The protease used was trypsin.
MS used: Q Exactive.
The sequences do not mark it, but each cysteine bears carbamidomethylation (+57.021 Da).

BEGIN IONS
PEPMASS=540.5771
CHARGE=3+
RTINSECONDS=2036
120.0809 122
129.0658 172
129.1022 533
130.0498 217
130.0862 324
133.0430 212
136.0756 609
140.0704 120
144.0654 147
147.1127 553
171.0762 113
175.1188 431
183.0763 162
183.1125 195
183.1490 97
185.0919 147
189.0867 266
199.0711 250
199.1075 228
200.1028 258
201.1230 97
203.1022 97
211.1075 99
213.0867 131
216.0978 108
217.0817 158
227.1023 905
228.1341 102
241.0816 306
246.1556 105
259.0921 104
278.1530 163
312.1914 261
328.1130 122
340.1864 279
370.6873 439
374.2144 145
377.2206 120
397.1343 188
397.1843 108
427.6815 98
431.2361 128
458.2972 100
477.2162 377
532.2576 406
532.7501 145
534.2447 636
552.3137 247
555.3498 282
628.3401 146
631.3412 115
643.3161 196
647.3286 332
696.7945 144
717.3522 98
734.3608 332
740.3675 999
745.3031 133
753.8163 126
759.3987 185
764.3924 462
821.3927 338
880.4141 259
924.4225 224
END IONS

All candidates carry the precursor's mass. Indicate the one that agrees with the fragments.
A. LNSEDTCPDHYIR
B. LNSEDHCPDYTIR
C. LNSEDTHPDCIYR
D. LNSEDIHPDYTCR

Final answer: B, LNSEDHCPDYTIR. Matched b and y ions by option: 4 for A, 7 for B, 4 for C and 4 for D.

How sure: confident
Fragment ions:
175.1188: y1
552.3137: y4
764.3924: y6
924.4225: y7
696.7945: y11++
753.8163: y12++
228.1341: b2
745.3031: y12-NH3++
211.1075: b2-NH3
133.0430: Imm-C(cam)
136.0756: Imm-Y